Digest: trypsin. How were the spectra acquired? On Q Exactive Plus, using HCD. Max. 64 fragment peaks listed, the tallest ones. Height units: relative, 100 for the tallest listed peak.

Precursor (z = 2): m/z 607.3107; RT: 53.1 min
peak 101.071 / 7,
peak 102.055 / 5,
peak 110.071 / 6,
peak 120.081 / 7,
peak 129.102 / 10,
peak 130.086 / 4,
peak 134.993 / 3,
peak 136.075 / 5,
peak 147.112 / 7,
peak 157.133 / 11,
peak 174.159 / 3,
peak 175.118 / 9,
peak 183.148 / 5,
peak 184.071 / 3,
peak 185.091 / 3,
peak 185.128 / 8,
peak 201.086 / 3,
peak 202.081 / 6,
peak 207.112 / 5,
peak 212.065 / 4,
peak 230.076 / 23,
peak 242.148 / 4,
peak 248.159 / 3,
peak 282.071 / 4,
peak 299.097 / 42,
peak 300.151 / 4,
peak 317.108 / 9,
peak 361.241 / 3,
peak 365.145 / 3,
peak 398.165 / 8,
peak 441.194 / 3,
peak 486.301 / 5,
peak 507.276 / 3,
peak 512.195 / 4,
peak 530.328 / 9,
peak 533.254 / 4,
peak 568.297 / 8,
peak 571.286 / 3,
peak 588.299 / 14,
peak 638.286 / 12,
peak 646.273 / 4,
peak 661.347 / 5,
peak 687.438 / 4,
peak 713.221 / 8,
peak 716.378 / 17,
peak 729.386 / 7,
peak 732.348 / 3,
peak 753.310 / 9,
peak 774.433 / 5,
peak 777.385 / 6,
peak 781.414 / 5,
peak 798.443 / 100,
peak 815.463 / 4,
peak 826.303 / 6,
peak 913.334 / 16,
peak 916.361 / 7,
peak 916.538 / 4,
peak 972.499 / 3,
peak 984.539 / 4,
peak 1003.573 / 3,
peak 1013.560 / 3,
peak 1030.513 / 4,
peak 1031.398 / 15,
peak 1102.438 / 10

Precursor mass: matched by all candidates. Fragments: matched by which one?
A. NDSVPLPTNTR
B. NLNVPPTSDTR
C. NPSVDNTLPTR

It is A, NDSVPLPTNTR. Matched b and y fragment ions: 5 for A, 1 for B and 2 for C.

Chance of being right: 0.99
Ion assignments: y1 (175.118), y7 (798.443), y9 (984.539), b2 (230.076), b3 (317.108), y5-NH3 (571.286), y7-NH3 (781.414), b2-H2O (212.065), b3-H2O (299.097), b4-H2O (398.165), a2 (202.081)